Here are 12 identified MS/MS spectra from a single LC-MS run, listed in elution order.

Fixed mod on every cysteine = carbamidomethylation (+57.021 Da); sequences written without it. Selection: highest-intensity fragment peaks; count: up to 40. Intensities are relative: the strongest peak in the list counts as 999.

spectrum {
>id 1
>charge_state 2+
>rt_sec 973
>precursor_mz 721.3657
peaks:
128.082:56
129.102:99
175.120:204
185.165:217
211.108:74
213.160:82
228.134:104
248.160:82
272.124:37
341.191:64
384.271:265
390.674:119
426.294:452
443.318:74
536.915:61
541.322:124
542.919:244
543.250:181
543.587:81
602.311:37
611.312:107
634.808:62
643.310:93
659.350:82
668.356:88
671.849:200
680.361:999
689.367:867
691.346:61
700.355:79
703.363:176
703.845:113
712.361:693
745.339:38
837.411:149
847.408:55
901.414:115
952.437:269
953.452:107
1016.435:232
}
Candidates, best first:
1) RIRDM(+15.99)QWHQR [highly likely]
Molecular formula: C60H96N24O16S
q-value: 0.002
Source protein: Beta-crystallin B2 (CRYBB2, P02522)
Species: Bos taurus
Peak labels:
- y(1), 175.120
- y(6), 901.414
- y(7), 1016.435
- y(9)^2+, 643.310
- b(3), 426.294
- b(4), 541.322
- y(6)-CH4SO, 837.411
- y(7)-CH4SO, 952.437
- y(9)-CH4SO^2+, 611.312
- y(9)-NH3^2+, 634.808
- precursor-CH4SO^2+, 689.367
- precursor-H2O^2+, 712.361

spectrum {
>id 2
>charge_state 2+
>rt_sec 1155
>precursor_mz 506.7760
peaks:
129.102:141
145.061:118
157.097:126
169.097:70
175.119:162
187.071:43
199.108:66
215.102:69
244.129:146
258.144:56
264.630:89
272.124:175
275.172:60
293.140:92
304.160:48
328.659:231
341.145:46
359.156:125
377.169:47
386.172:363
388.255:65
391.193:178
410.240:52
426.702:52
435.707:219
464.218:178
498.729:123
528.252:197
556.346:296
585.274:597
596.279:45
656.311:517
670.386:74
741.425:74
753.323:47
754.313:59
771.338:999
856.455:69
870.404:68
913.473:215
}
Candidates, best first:
1) VGDANPALQK [almost certain]
Molecular formula: C43H73N13O15
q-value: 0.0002
Source protein: Carbonic anhydrase 2 (CA2, P00921)
Species: Bos taurus
Peak labels:
- y(2), 275.172
- y(3), 388.255
- y(5), 556.346
- y(6), 670.386
- y(7), 741.425
- y(8), 856.455
- y(9), 913.473
- b(2), 157.097
- b(3), 272.124
- y(2)-NH3, 258.144
- a(2), 129.102
- a(3), 244.129
- int PALQ, 410.240

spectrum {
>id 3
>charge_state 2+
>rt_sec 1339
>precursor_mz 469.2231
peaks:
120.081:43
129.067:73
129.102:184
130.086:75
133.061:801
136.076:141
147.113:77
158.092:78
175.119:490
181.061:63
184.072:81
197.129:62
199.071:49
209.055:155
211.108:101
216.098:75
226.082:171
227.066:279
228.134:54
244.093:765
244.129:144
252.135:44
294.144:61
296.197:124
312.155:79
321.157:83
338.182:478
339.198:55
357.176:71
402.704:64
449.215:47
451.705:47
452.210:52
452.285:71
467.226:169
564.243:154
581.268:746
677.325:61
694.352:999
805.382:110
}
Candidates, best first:
1) DQLNEYR [almost certain]
Molecular formula: C39H60N12O15
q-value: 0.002
Source protein: Plectin (PLEC, A0A3Q1MRS3)
Species: Bos taurus
Peak labels:
- y(1), 175.119
- y(2), 338.182
- y(3), 467.226
- y(4), 581.268
- y(5), 694.352
- b(2), 244.093
- b(3), 357.176
- y(1)-NH3, 158.092
- y(2)-NH3, 321.157
- y(3)-H2O, 449.215
- y(4)-NH3, 564.243
- y(5)-NH3, 677.325
- y(6)-NH3, 805.382
- y(6)-H2O^2+, 402.704
- b(2)-H2O, 226.082
- b(2)-NH3, 227.066
- a(2), 216.098
- int LN, 228.134
- imm(Y), 136.076

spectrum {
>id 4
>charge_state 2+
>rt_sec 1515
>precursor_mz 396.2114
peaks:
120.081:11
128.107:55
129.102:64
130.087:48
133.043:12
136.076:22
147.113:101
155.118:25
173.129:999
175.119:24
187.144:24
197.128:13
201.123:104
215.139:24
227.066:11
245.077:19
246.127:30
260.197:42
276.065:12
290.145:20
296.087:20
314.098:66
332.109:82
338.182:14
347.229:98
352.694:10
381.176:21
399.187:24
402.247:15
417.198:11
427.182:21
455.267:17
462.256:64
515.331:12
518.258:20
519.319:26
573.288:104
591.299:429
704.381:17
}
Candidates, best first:
1) SIEDSIK [almost certain]
Molecular formula: C33H58N8O14
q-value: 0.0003
Peak labels:
- y(1), 147.113
- y(2), 260.197
- y(3), 347.229
- y(4), 462.256
- y(5), 591.299
- y(6), 704.381
- y(6)^2+, 352.694
- b(2), 201.123
- y(1)-H2O, 129.102
- y(1)-NH3, 130.087
- y(5)-H2O, 573.288
- b(4)-H2O, 427.182
- a(2), 173.129
- int ED-H2O, 227.066
- int ED, 245.077
- int EDS-H2O, 314.098
- int EDS, 332.109

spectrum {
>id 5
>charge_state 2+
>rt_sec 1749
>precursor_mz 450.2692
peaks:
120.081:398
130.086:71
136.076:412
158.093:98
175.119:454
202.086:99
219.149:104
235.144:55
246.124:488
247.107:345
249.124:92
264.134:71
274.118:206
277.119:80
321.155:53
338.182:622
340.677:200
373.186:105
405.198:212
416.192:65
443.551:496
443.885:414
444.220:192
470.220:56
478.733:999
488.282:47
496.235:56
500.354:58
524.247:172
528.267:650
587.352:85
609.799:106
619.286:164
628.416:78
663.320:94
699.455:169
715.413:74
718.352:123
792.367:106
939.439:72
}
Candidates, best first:
1) LAQVELAR [highly likely]
Molecular formula: C39H70N12O12
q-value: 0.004
Source protein: Galectin (GRIFIN, E1BEM8)
Species: Bos taurus
Peak labels:
- y(1), 175.119
- y(4), 488.282
- y(5), 587.352
- y(6), 715.413
- y(1)-NH3, 158.093

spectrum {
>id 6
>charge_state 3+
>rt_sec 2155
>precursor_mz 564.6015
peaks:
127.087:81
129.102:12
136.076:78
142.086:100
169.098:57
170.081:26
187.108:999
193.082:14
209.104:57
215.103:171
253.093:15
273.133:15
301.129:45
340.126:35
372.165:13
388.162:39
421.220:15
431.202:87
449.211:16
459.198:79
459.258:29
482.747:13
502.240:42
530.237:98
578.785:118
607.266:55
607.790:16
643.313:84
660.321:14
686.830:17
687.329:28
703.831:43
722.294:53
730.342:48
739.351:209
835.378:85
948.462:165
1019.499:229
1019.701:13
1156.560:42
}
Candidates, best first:
1) DVASYHALLDREESS [almost certain]
Molecular formula: C71H110N20O28
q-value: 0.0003
Source protein: Phakinin (BFSP2, Q28177)
Species: Bos taurus
Peak labels:
- y(2), 193.082
- y(5), 607.266
- y(6), 722.294
- y(7), 835.378
- y(8), 948.462
- y(9), 1019.499
- y(10), 1156.560
- y(10)^2+, 578.785
- y(11)^2+, 660.321
- y(12)^2+, 703.831
- y(13)^2+, 739.351
- b(2), 215.103
- y(13)-H2O^2+, 730.342
- a(2), 187.108
- int HA, 209.104
- int YH-CO, 273.133
- int YH, 301.129
- int YHA, 372.165
- int SYH, 388.162
- int ASYH, 459.198
- imm(Y), 136.076

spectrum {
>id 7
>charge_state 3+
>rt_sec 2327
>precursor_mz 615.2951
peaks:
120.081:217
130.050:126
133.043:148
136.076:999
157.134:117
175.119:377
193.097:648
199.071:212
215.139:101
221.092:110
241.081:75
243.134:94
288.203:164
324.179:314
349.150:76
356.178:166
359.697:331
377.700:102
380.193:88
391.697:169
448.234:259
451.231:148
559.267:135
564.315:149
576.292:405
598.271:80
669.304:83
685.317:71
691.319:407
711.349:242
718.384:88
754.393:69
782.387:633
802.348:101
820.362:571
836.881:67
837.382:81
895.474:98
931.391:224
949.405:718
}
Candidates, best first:
1) LEHALM(+15.99)ALEEDQCLR [almost certain]
Molecular formula: C76H126N22O27S2
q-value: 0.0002
Source protein: Lengsin (LGSN, F1MZE0)
Species: Bos taurus
Peak labels:
- y(1), 175.119
- y(2), 288.203
- y(3), 448.234
- y(4), 576.292
- y(5), 691.319
- y(6), 820.362
- y(7), 949.405
- b(2), 243.134
- b(3), 380.193
- b(4), 451.231
- b(5), 564.315
- b(6), 711.349
- b(6)^2+, 356.178
- b(7), 782.387
- b(7)^2+, 391.697
- b(8), 895.474
- y(4)-NH3, 559.267
- y(6)-H2O, 802.348
- y(7)-H2O, 931.391
- b(7)-CH4SO, 718.384
- a(2), 215.139
- a(7), 754.393
- imm(C(cam)), 133.043

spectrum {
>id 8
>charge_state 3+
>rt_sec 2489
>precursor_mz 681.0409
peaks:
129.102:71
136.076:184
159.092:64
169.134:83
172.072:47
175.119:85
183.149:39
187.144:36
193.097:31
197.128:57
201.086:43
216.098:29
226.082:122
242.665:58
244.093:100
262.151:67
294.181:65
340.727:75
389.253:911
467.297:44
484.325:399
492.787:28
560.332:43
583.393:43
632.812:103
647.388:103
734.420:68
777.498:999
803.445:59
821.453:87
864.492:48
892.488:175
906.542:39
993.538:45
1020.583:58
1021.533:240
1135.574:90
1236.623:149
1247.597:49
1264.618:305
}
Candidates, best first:
1) LRTLYSSAENEPPVPLVR [almost certain]
Molecular formula: C91H149N25O28
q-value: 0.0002
Source protein: Carbonic anhydrase 3 (CA3, Q3SZX4)
Species: Bos taurus
Peak labels:
- y(1), 175.119
- y(5), 583.393
- y(6)^2+, 340.727
- y(7), 777.498
- y(7)^2+, 389.253
- y(8), 906.542
- y(9), 1020.583
- b(4), 484.325
- b(4)^2+, 242.665
- b(5), 647.388
- b(6), 734.420
- b(7), 821.453
- b(8), 892.488
- b(9), 1021.533
- b(10), 1135.574
- b(11), 1264.618
- b(11)^2+, 632.812
- b(4)-NH3, 467.297
- b(7)-H2O, 803.445
- b(11)-NH3, 1247.597
- a(8), 864.492
- a(9), 993.538
- a(11), 1236.623
- int PV-CO, 169.134
- int PV, 197.128
- int AE, 201.086
- int EN-CO, 216.098
- int EN-H2O, 226.082
- int EN, 244.093
- int PPV, 294.181
- imm(Y), 136.076

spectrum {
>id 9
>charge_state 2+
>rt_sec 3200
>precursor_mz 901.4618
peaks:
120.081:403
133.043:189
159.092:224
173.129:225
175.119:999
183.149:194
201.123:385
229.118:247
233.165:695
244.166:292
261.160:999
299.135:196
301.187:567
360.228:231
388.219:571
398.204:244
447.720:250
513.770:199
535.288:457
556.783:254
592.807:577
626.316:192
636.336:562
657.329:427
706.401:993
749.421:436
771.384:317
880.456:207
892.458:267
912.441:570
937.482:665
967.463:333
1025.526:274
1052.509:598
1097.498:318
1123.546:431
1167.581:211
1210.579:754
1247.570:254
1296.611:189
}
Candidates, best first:
1) LFVEESIYDEFVRR [highly likely]
Molecular formula: C83H124N20O25
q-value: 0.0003
Source protein: Aldehyde dehydrogenase 1A1 (ALDH1A1, P48644)
Species: Bos taurus
Peak labels:
- y(1), 175.119
- y(5), 706.401
- y(9)^2+, 592.807
- y(10)^2+, 657.329
- y(12)^2+, 771.384
- b(2), 261.160
- b(3), 360.228
- y(7)-NH3, 967.463
- y(9)-NH3, 1167.581
- a(2), 233.165
- precursor-H2O^2+, 892.458
- int SI-CO, 173.129
- int SI, 201.123
- int VE, 229.118
- imm(F), 120.081
Another precursor seems to contribute: LPSNVDQSALSCSLSADGM(+15.99)LTFSGPK/3 at m/z 900.10, with y(2) 244.166, y(3) 301.187, y(4) 388.219, y(5) 535.288, b(6) 626.316, y(6) 636.336, y(7) 749.421, b(9) 912.441, b(10) 1025.526

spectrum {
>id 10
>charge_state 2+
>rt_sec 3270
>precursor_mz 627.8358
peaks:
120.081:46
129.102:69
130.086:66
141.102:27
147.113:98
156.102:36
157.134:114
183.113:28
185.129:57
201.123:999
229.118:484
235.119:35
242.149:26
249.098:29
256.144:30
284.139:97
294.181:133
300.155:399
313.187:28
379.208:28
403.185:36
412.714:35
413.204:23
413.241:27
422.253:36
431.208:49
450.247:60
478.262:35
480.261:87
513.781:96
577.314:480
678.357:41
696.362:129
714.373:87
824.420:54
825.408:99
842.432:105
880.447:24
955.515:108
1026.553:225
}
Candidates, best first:
1) DIAIQHPWFK [almost certain]
Molecular formula: C61H87N15O14
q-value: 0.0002
Source protein: Alpha-crystallin A chain (CRYAA, P02470)
Species: Bos taurus
Peak labels:
- y(1), 147.113
- y(2), 294.181
- y(3), 480.261
- y(4), 577.314
- y(5), 714.373
- y(6), 842.432
- y(7), 955.515
- y(7)^2+, 478.262
- y(8), 1026.553
- y(8)^2+, 513.781
- b(2), 229.118
- b(3), 300.155
- b(4), 413.241
- b(6), 678.357
- y(1)-H2O, 129.102
- y(1)-NH3, 130.086
- y(6)-NH3, 825.408
- y(6)-NH3^2+, 413.204
- a(2), 201.123
- int IA-CO, 157.134
- int IA, 185.129
- int HP, 235.119
- int IQ, 242.149
- int PW-CO, 256.144
- int PW, 284.139
- int AIQ, 313.187
- int IQH, 379.208
- int PWF, 431.208
- int AIQH, 450.247
- imm(F), 120.081

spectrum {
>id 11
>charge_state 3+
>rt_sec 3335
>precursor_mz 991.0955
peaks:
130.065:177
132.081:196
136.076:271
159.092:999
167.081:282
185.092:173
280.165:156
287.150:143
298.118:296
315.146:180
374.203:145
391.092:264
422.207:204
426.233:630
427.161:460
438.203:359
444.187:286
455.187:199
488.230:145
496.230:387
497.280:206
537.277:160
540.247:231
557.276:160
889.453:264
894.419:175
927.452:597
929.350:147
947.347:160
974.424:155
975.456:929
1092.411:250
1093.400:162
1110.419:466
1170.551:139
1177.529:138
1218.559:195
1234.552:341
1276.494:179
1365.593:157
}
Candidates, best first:
1) QWEICDDYPSLQAMGWPNNEVGSM(+15.99)K [highly likely]
Molecular formula: C128H187N33O43S3
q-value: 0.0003
Source protein: Beta-crystallin A3 (CRYBA1, P11843)
Species: Bos taurus
Peak labels:
- y(4), 438.203
- y(5), 537.277
- y(9)^2+, 496.230
- y(10), 1177.529
- y(11), 1234.552
- y(12), 1365.593
- b(2), 315.146
- b(3), 444.187
- b(4), 557.276
- b(7), 947.347
- b(8), 1110.419
- y(4)-CH4SO, 374.203
- y(9)-CH4SO, 927.452
- y(9)-NH3, 974.424
- y(11)-CH4SO, 1170.551
- b(2)-NH3, 298.118
- b(3)-NH3, 427.161
- b(4)-NH3, 540.247
- b(7)-H2O, 929.350
- b(8)-H2O, 1092.411
- b(8)-NH3, 1093.400
- b(10)-H2O, 1276.494
- a(2), 287.150
- int PS-H2O, 167.081
- int PS, 185.092
- int CDD, 391.092
- int PSLQ, 426.233
- int PNNE, 455.187
- imm(Y), 136.076
- imm(W), 159.092

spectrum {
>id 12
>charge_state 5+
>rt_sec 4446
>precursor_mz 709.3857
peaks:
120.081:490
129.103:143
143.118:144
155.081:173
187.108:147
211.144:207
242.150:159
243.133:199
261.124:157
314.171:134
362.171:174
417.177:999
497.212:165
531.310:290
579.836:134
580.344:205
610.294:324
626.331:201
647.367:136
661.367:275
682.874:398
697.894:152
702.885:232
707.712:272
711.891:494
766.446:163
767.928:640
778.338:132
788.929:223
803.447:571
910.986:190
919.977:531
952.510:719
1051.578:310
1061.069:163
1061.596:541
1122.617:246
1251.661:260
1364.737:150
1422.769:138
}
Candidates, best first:
1) SGTHNIKPLLPYTPGFDVAGIIEAVGESVSAFKK [almost certain]
Molecular formula: C163H256N40O48
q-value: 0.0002
Source protein: Zeta-crystallin (CRYZ, O97764)
Species: Bos taurus
Peak labels:
- y(5), 580.344
- y(7), 766.446
- y(9), 952.510
- y(10), 1051.578
- y(11), 1122.617
- y(12), 1251.661
- y(12)^2+, 626.331
- y(13), 1364.737
- y(13)^2+, 682.874
- y(15)^2+, 767.928
- y(16)^2+, 803.447
- y(21)^2+, 1061.069
- y(21)^3+, 707.712
- b(5), 497.212
- b(6), 610.294
- b(10)^2+, 531.310
- b(11)^2+, 579.836
- b(12)^2+, 661.367
- b(13), 1422.769
- b(13)^2+, 711.891
- b(15)^2+, 788.929
- b(17)^2+, 919.977
- y(1)-H2O, 129.103
- b(13)-H2O^2+, 702.885
- int PG, 155.081
- int SV, 187.108
- int PL, 211.144
- int AGI, 242.150
- int IE, 243.133
- int PY, 261.124
- int IEA, 314.171
- int PYT, 362.171
- int PGFD, 417.177
- imm(F), 120.081

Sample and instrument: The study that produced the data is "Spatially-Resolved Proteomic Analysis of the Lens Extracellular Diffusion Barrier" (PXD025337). organism=Bos taurus. The study characterises proteins that may form the extracellular diffusion barrier in the bovine lens. Three regions of the lens cortex, defined by dye penetration, were isolated by laser capture microdissection. Soluble and insoluble protein fractions from each region were compared by quantitative proteomics. Laser capture microdissection of three cortical regions; soluble and insoluble fractions prepared; reduction, alkylation, Lys-C/trypsin digestion; LC-MS/MS on Q Exactive Plus. Recorded for this sample: material: lens cortex (laser capture microdissected). Proteins were cut into peptides with trypsin. Tandem mass spectra were obtained on Q Exactive Plus by means of HCD fragmentation.